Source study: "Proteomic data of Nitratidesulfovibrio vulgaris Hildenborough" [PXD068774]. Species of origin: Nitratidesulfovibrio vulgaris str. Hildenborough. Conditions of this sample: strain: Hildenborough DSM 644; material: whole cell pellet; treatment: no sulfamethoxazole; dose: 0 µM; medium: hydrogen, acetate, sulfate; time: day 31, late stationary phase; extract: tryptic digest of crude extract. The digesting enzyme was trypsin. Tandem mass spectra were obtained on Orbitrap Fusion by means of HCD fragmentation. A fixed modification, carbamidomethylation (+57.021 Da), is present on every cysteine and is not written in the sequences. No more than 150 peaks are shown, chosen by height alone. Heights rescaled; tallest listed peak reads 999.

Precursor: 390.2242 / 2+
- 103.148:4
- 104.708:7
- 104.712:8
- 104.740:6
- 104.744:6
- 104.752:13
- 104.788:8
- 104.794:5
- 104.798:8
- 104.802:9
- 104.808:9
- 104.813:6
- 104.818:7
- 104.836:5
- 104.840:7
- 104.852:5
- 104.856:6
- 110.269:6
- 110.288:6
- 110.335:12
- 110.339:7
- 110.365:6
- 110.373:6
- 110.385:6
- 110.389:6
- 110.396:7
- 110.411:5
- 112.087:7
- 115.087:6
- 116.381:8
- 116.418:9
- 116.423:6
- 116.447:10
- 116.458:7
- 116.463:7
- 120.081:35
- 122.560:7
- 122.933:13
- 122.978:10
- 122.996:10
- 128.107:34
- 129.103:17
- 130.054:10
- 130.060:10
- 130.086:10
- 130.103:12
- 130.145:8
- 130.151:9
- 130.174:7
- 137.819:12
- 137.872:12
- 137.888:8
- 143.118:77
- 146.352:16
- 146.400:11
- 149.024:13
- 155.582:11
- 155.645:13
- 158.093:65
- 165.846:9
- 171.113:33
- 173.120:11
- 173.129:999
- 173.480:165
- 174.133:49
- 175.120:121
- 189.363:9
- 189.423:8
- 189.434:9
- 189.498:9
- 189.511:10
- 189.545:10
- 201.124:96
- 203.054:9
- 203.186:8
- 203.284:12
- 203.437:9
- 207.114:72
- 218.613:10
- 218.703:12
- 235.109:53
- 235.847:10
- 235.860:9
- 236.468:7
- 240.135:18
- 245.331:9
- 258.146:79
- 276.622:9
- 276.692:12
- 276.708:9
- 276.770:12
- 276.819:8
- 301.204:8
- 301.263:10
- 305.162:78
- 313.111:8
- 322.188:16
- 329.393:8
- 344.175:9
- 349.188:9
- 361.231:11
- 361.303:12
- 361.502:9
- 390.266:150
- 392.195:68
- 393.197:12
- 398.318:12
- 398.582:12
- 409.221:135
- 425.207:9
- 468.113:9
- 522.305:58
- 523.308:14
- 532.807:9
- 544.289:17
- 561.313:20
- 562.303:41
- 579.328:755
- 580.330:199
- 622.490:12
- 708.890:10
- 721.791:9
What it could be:
* SLGISFR (confidence 99%)
Modifications: none
Molecular formula: C35H58N10O10
Theoretical neutral mass: 778.4337 Da
Bonds covered: 5 of 6
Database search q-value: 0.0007
Protein match: N5-carboxyaminoimidazole ribonucleotide mutase (purE, Q72ET1)
Measured neutral mass: 778.434 Da
Peak annotations: 112.087 (Imm-R-NH3); 120.081 (Imm-F); 143.118 (internal LG-CO); 158.093 (y1-NH3); 171.113 (internal LG); 173.129 (a2); 174.133 (a2 isotope); 175.120 (y1); 201.124 (b2); 207.114 (internal SF-CO); 235.109 (internal SF); 240.135 (b3-H2O); 258.146 (b3); 305.162 (y2-NH3); 322.188 (y2); 392.195 (y3-NH3); 393.197 (y3-NH3 isotope); 409.221 (y3); 522.305 (y4); 523.308 (y4 isotope); 561.313 (y5-H2O); 562.303 (y5-NH3); 579.328 (y5); 580.330 (y5 isotope)